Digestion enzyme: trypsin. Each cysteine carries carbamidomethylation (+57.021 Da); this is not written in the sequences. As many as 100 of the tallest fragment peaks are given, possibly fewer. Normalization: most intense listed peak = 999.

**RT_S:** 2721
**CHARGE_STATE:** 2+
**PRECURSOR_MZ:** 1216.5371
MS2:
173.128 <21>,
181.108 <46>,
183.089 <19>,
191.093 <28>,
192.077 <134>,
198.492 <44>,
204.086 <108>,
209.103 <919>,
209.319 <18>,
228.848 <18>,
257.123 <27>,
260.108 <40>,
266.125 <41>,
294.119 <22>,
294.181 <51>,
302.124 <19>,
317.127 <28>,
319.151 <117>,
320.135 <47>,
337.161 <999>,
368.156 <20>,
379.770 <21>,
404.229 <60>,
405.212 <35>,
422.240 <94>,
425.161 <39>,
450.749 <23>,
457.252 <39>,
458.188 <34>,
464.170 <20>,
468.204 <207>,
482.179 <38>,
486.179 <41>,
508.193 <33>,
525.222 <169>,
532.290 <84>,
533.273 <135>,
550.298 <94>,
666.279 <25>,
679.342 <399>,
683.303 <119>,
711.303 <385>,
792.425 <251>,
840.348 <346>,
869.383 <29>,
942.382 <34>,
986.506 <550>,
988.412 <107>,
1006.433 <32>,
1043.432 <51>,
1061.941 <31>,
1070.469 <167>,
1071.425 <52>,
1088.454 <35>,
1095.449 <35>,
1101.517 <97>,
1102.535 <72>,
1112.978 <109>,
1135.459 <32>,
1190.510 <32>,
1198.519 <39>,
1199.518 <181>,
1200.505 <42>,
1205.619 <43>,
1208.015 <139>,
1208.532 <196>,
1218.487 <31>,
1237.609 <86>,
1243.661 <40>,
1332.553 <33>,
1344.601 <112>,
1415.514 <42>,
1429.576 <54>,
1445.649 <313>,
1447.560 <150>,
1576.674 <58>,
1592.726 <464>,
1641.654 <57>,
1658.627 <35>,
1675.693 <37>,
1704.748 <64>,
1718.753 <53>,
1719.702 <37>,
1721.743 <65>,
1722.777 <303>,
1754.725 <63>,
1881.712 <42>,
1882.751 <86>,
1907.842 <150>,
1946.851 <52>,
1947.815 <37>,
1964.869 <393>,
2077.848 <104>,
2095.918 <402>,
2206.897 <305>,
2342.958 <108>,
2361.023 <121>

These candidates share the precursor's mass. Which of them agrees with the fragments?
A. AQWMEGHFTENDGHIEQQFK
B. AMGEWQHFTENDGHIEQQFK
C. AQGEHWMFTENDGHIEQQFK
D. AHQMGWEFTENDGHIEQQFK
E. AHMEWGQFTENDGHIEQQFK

Chosen: D (AHQMGWEFTENDGHIEQQFK).

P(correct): 0.99
Ion assignments: 181.108 is a2, 191.093 is b2-H2O, 209.103 is b2, 257.123 is int QQ, 260.108 is int QM, 266.125 is int HQ, 294.181 is y2, 317.127 is int QMG, 319.151 is b3-H2O, 320.135 is b3-NH3, 337.161 is b3, 404.229 is y3-H2O, 405.212 is y3-NH3, 422.240 is y3, 468.204 is b4, 508.193 is b5-NH3, 525.222 is b5, 532.290 is y4-H2O, 533.273 is y4-NH3, 550.298 is y4, 666.279 is b11^2+, 679.342 is y5, 683.303 is a6, 711.303 is b6, 792.425 is y6, 840.348 is b7, 986.506 is y8, 1070.469 is b9-H2O, 1071.425 is b9-NH3, 1088.454 is b9, 1101.517 is y9, 1208.015 is prec-NH3^2+, 1344.601 is y11, 1445.649 is y12, 1592.726 is y13, 1704.748 is y14-NH3, 1721.743 is y14, 1882.751 is b16, 1907.842 is y15, 1946.851 is y16-H2O, 1947.815 is y16-NH3, 1964.869 is y16, 2095.918 is y17, 2361.023 is y19